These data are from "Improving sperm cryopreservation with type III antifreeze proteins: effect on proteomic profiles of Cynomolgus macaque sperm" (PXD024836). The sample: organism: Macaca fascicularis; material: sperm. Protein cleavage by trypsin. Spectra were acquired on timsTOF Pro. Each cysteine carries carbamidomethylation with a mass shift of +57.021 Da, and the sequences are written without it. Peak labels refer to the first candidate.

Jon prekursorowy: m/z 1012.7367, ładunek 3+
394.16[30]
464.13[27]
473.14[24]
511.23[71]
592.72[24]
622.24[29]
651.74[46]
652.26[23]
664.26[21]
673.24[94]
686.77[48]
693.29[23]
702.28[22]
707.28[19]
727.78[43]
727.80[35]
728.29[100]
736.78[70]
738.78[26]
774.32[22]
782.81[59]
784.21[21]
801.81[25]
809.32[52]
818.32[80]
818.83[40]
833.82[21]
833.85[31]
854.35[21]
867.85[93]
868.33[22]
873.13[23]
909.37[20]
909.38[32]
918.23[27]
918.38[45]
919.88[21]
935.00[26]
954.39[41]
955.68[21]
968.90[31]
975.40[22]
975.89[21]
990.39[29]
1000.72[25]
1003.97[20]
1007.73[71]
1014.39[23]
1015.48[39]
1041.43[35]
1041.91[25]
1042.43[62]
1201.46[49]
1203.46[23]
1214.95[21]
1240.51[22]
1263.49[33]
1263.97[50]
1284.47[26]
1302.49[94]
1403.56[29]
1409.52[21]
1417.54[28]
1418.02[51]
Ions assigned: 511.23 = y4, 954.39 = y8, 1041.43 = y9, 1201.46 = y10, 1302.49 = y11, 651.74 = y11^2, 782.81 = y13^2, 673.24 = b6, 622.24 = b11^2, 736.78 = b13^2, 818.32 = b14^2, 867.85 = b15^2, 918.38 = b16^2, 1041.91 = b18^2, 1263.49 = b22^2, 592.72 = y10-NH3^2, 1284.47 = y11-H2O, 774.32 = y13-NH3^2, 727.80 = b13-H2O^2, 728.29 = b13-NH3^2, 809.32 = b14-H2O^2, 909.38 = b16-H2O^2
Proposed sequence: FGNCGHPTEDQQTYVTCSDDNVFCGK [90%]
Modifications: only the fixed ones | Molecular formula: C125H182N36O47S3 | Calculated monoisotopic mass: 3035.2120 Da | Error: -7.8 ppm | Matched intensity: 49% | Bond coverage: 9 of 25 | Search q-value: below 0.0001